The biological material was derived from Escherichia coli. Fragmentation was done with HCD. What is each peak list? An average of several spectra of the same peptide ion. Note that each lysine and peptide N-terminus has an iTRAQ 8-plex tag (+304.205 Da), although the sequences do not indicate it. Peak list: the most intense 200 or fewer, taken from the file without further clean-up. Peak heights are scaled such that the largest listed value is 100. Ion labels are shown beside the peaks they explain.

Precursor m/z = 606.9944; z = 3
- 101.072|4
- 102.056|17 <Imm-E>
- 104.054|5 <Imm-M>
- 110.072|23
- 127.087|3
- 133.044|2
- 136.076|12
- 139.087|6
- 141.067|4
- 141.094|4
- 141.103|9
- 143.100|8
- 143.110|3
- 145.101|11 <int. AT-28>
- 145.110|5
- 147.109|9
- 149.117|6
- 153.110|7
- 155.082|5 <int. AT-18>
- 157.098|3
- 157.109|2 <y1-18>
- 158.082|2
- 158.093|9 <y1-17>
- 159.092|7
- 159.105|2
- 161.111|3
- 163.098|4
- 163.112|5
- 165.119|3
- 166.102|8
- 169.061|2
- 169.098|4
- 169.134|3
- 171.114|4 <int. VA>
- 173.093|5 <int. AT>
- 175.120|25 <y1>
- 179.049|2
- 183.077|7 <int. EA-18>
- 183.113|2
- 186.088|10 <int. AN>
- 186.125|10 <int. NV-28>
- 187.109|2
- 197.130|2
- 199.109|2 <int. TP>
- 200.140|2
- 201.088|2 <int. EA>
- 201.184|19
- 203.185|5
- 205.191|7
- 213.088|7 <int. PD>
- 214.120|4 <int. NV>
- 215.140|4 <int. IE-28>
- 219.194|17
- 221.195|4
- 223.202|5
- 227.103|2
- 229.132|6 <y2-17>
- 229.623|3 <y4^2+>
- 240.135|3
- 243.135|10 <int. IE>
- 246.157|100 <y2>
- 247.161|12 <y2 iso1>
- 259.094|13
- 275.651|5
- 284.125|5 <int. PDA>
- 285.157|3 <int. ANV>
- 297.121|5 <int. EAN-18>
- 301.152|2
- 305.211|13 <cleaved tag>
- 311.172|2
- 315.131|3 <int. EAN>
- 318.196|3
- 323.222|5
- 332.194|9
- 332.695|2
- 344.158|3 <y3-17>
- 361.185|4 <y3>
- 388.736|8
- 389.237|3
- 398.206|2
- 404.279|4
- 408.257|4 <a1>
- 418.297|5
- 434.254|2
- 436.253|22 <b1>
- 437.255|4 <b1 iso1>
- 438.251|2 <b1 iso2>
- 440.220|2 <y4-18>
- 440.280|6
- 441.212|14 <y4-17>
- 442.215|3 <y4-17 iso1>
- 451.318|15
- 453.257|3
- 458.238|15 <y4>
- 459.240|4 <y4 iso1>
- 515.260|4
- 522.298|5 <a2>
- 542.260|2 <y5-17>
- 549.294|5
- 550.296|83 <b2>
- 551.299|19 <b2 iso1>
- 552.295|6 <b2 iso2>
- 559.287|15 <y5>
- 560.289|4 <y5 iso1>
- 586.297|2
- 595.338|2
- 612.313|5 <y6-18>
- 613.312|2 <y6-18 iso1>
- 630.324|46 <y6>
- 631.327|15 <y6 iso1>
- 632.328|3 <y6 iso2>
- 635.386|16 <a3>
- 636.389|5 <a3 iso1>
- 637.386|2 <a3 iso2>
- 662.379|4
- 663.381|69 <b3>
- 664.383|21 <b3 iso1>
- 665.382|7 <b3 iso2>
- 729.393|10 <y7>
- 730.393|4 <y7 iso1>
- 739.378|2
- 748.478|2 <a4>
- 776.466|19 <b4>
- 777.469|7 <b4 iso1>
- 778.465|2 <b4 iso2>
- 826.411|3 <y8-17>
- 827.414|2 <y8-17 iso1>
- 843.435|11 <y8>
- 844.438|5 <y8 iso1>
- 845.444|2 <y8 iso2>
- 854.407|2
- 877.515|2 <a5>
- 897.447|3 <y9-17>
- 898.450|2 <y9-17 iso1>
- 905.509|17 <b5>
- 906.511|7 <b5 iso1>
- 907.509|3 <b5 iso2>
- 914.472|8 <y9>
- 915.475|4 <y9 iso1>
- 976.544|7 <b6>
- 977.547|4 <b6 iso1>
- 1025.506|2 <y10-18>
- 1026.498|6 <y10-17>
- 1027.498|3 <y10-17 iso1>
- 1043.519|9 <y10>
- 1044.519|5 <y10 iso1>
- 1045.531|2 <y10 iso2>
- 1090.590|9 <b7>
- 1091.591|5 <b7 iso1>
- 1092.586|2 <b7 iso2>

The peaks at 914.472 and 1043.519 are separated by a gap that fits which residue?
The difference is 129.047, which corresponds to glutamate (E), residue mass 129.043.

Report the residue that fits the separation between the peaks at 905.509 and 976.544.
For a gap of 71.035, the match is alanine (A), with residue mass 71.037.

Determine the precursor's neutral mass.
Applying (m/z − 1.00728) × 3 yields 1817.961 Da.

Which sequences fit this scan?
MNIIEANVATPDAR, probability 99%

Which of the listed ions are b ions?
b1, b2, b3, b4, b5, b6 and b7.

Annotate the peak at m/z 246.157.
m/z 246.157 is identified as y2, representing the last 2 residues (AR), charge 1+.

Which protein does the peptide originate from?
6,7-dimethyl-8-ribityllumazine synthase (ribE, P61714), residues 1 to 14.

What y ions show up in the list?
y1, y2, y3, y4, y5, y6, y7, y8, y9 and y10.